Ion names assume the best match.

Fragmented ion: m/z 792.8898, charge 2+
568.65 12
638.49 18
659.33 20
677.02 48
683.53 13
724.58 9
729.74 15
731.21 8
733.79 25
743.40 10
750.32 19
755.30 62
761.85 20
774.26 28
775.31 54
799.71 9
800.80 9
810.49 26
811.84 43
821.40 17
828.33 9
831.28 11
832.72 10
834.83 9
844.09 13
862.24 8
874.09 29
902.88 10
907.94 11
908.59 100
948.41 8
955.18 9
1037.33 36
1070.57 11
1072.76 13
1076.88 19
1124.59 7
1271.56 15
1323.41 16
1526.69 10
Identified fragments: 659.33 b6-H2O, 677.02 b6, 743.40 y12++, 774.26 b7, 908.59 y7, 1037.33 y8, 1124.59 y9, 1271.56 y10, 1323.41 b11
Top candidate: VVDFSEPYWTVSR (99%)
PTMs: none
Calculated monoisotopic mass: 1583.7620 Da
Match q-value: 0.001
Neutral mass: 1583.765 Da
Order taken from the database: V2-D3, Y8-V11, S12-R13

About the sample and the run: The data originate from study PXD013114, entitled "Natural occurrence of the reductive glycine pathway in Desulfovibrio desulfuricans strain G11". Species: Desulfovibrio falkowii. Sample details: strain: G11 (DSM 7057); material: cells; medium: heterotrophic (acetate/H2/CO2/sulphate); time: late exponential phase. Peptides were produced with trypsin as the protease. Tandem mass spectra were obtained on LTQ Orbitrap by means of CID fragmentation. The fragment scans are low resolution (about ±0.5 m/z).